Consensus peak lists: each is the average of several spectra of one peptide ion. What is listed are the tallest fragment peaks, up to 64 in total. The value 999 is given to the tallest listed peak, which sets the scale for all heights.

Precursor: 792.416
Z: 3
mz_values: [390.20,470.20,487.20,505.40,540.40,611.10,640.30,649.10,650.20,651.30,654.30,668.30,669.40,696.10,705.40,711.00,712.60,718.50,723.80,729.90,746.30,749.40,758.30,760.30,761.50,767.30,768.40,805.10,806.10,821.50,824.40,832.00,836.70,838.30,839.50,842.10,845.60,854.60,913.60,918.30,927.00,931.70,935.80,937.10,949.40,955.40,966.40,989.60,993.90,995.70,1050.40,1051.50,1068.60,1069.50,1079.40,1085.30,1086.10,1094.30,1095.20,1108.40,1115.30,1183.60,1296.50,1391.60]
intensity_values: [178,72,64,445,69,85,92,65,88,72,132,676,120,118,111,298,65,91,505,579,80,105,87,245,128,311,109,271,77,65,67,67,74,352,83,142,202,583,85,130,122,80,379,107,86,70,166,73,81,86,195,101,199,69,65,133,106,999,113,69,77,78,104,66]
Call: STPINSLELLDIIQAVYDDQK 0.99
Modified residues: none
Elemental formula: C105H171N25O37
Calculated mass: 2374.2268 Da
Protein's organism: Schizosaccharomyces pombe
Stretches of unproven order: S1-T2, P3-L7, E8-L9, D19-Q20
Ions assigned:
1094.30: y19++
668.30: y5
854.60: b16++
505.40: y4
935.80: b17++
838.30: y7
767.30: y6
711.00: y12++
805.10: b15++
845.60: b16-H2O++
1068.60: b10
390.20: y3
966.40: y8
654.30: y11++
927.00: b17-H2O++
669.40: y5 iso1
705.40: b13++
768.40: y6 iso1
749.40: y6-H2O
650.20: y5-H2O
949.40: y8-NH3
993.90: b18++
1183.60: b11
1115.30: b20++
955.40: b9
540.40: y9++
1069.50: b10 iso1
824.40: b8-H2O
832.00: y14++
1079.40: y9
649.10: b12++
487.20: y4-H2O

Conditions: Sample species: Schizosaccharomyces pombe. Peptides were fragmented with CID. Fragment tolerance: 0.5 m/z.